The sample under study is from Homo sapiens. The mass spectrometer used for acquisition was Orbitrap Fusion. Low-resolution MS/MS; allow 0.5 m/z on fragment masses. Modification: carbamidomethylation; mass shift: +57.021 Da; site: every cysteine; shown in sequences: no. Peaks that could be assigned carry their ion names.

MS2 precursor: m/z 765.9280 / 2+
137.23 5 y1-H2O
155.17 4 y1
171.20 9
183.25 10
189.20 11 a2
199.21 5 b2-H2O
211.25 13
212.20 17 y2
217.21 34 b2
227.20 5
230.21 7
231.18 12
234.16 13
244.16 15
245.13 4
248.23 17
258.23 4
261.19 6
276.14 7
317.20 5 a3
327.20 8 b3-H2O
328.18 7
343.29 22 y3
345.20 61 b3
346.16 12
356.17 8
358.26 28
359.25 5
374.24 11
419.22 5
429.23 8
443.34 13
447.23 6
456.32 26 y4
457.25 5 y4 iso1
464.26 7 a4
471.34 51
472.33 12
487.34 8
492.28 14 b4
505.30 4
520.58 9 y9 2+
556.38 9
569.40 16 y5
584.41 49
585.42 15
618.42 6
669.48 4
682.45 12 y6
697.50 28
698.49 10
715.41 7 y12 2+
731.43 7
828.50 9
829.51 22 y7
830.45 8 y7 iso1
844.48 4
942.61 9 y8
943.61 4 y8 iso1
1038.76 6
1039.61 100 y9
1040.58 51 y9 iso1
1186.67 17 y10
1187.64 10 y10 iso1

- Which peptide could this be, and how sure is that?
  TDQFPLFLIIMGK(+8), 99%

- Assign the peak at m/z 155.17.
  The peak at m/z 155.17 is assigned to y1, which represents the last residue (K), charge 1+.

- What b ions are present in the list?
  b2, b3 and b4.